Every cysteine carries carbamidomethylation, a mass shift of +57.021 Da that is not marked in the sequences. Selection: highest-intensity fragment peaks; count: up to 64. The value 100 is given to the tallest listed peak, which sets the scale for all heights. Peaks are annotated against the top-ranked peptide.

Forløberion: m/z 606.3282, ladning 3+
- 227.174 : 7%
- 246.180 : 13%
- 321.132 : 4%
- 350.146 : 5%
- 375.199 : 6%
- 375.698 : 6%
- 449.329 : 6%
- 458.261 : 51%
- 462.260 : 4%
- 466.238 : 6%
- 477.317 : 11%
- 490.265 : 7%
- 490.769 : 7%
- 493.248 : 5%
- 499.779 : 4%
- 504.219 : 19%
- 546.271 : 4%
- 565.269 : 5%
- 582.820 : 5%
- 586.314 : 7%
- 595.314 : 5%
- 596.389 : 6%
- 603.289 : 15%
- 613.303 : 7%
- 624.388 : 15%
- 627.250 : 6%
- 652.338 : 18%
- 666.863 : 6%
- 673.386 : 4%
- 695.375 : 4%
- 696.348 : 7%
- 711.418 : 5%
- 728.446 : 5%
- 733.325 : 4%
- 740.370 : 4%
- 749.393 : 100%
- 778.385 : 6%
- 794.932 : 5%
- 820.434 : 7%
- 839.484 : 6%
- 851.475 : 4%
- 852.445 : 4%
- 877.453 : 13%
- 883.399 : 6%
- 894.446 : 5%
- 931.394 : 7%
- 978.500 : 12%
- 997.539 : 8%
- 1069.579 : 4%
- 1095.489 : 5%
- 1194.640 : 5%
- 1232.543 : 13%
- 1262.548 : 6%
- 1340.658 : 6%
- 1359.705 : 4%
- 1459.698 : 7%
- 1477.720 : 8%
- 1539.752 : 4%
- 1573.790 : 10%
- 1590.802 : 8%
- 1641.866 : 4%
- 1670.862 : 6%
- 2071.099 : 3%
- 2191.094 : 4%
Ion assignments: y2 +VK at 246.180 | y4 +PD at 458.261 | y5 +H at 595.314 | y6 +G at 652.338 | y7 +P at 749.393 | y7^2 at 375.199 | y8 +A at 820.434 | y9 +G at 877.453 | y10 +T at 978.500 | y13 +FSQ at 1340.658 | y14 +H at 1477.720 | y15 +L at 1590.802 | y16^2 +L at 852.445 | b2 +IL at 227.174 | b4 +LH at 477.317 | b5 +F at 624.388 | b6 +S at 711.418 | b7 +Q at 839.484 | b9 +TG at 997.539 | b13 at 1359.705 | b16 +PDV at 1670.862 | y14-H2O at 1459.698 | y15-NH3 at 1573.790 | b8-NH3^2 at 462.260 | b9-H2O^2 at 490.265 | b9-NH3^2 at 490.769 | a5 at 596.389 | int HPD at 350.146 | int PGHPD at 504.219 | int PGHPDV at 603.289
Peptide matches:
- ILLHFSQTGAPGHPDVK (0.99)
Formula: C83H129N23O23
Calculated monoisotopic mass: 1815.9632 Da
Backbone bonds with an ion: 15 of 16
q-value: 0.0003
Protein match: ADP-ribosylation factor-binding protein GGA2 (Gga2, Q6P5E6)
Protein's organism: Mus musculus
Observed mass: 1815.963 Da

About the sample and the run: This one is from Mus musculus. Sample conditions: treatment: proximity-dependent biotinylation of Lima1 interactors; extract: anti-biotin antibody enrichment of biotinylated peptides. The peptides result from digestion with trypsin. These spectra were measured on timsTOF Pro. Charge deconvolution was applied to those fragments whose charge was readable.